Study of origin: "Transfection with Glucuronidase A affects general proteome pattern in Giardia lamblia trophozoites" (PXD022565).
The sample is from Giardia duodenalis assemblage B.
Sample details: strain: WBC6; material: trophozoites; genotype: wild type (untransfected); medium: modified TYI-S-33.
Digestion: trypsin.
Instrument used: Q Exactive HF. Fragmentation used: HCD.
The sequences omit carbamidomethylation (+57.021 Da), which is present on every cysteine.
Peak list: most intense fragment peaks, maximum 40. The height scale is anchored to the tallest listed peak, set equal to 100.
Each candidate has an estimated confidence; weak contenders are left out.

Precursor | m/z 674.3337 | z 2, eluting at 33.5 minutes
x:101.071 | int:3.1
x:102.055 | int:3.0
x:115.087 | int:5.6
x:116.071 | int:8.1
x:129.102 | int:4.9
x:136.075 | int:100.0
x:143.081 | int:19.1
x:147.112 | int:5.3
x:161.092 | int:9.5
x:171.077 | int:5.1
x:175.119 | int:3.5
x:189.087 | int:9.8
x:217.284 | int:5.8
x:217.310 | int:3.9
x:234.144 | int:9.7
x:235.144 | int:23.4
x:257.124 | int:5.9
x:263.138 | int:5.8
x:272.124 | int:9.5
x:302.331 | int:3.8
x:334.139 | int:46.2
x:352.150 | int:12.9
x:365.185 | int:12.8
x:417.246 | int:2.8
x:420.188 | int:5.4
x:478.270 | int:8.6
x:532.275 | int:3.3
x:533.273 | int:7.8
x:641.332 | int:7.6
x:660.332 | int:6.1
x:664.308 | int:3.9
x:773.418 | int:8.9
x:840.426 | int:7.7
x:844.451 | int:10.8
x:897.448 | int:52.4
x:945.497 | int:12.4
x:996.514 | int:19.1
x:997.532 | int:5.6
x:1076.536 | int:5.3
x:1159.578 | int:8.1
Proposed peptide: STYVGAQYLMSK - secure, 99%
Modifications: none | Calculated monoisotopic mass: 1346.6540 Da | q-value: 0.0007 | Observed mass: 1346.653 Da | Residues the ladder does not order: S1-T2, A6-Q7
Fragment assignments: 101.071 [imm. Q] | 129.102 [y_1-H2O+] | 136.075 [imm. Y] | 147.112 [y_1+] | 161.092 [a_2+] | 171.077 [b_2-H2O+] | 189.087 [b_2+] | 234.144 [y_2+] | 235.144 [internal-YV-CO] | 257.124 [internal-GAQ] | 263.138 [internal-YV] | 334.139 [b_3-H2O+] | 352.150 [b_3+] | 365.185 [y_3+] | 420.188 [internal-GAQY] | 478.270 [y_4+] | 641.332 [y_5+] | 840.426 [y_7+] | 897.448 [y_8+] | 996.514 [y_9+] | 1159.578 [y_10+]